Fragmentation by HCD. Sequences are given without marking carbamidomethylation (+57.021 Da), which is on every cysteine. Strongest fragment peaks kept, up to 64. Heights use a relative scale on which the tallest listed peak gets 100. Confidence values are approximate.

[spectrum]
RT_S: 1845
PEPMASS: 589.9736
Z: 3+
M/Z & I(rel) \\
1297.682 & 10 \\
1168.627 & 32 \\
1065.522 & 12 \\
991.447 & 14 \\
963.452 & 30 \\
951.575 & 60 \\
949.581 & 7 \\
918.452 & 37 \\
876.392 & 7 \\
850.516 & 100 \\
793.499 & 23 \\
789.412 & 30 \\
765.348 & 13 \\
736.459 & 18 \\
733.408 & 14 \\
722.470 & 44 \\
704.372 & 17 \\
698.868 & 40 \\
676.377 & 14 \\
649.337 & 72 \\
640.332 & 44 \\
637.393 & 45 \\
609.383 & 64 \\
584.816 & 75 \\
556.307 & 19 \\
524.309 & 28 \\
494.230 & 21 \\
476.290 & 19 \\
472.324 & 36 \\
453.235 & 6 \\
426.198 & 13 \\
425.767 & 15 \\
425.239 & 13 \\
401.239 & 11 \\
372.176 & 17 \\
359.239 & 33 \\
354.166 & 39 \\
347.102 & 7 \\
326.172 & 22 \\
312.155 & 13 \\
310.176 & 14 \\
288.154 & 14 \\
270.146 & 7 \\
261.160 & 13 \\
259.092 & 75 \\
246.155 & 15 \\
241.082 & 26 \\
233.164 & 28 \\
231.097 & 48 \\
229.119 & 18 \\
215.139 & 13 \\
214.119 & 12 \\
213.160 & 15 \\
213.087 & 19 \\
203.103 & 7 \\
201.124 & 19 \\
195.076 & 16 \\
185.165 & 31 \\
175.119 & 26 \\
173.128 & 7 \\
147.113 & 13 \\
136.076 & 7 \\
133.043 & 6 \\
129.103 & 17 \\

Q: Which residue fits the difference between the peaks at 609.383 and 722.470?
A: The spacing comes out at 113.087. That corresponds to leucine or isoleucine (L/I), residue mass 113.084.

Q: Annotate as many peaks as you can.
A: y1 +R at 175.12, y2 +A at 246.16, y3 +L at 359.24, y4 +I at 472.32, y5 +H at 609.38, y6 +L at 722.47, y7 +A at 793.50, y8 +G at 850.52, y8++ at 425.77, y9 +T at 951.58, y9++ at 476.29, y10++ +C at 556.31, y11 +G at 1168.63, y11++ at 584.82, y12 +E at 1297.68, y12++ at 649.34, y13++ +V at 698.87, b2 +EE at 259.09, b3 +I at 372.18, y12-H2O++ at 640.33, b2-H2O at 241.08, b3-H2O at 354.17, b4-H2O at 453.24, a2 at 231.10, IV-CO internal at 185.17, VE-CO internal at 201.12, IV internal at 213.16, VE internal at 229.12, EGC internal at 347.10, imm. C(cam) at 133.04

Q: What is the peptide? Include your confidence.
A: EEIVEGCTGALHILAR
Match probability: 0.99

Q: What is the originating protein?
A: Junction plakoglobin (JUP, P14923), residues 557 to 572; the same sequence is also encoded elsewhere (other genes: 1).

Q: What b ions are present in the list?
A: b2 and b3.